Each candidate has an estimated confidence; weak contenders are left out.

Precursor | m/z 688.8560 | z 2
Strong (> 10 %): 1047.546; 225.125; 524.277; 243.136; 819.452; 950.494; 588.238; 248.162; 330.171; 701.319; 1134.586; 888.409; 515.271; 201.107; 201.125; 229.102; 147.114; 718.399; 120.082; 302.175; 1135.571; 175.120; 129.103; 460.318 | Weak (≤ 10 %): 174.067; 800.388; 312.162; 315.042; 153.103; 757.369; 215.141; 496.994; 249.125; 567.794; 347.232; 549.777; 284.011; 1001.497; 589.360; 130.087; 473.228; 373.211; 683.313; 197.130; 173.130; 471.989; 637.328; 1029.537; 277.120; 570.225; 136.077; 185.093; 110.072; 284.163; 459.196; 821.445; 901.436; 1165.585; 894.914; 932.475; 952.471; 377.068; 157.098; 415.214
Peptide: [Acetyl]-SLSPMTEEIVTK
Reliability: almost certain
PTMs: acetylation on the N-terminus
Molecular formula: C59H101N13O22S
Precursor mass error: +5.1 ppm
Bonds covered: 10 of 11
Protein's organism: Homo sapiens
Precursor neutral mass: 1375.697 Da
Fragment annotation:
129.103,y1-H2O+
130.087,y1-NH3+
147.114,y1+
157.098,int(SP-CO)
173.130,int(LS-CO)
185.093,int(SP)
201.107,int(PM-CO)
201.125,int(LS)
215.141,a2+
225.125,b2-H2O+
229.102,int(PM)
243.136,b2+
248.162,y2+
302.175,a3+
330.171,b3+
347.232,y3+
459.196,int(PMTE)
460.318,y4+
473.228,int(TEEI)
515.271,y9-H2O++
524.277,y9++
567.794,y10++
588.238,int(PMTEE)
589.360,y5+
701.319,int(PMTEEI)
718.399,y6+
819.452,y7+
932.475,y8-H2O+
950.494,y8+
1029.537,y9-H2O+
1047.546,y9+
1134.586,y10+

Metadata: Derived from Homo sapiens. The technique used to fragment the peptides was HCD.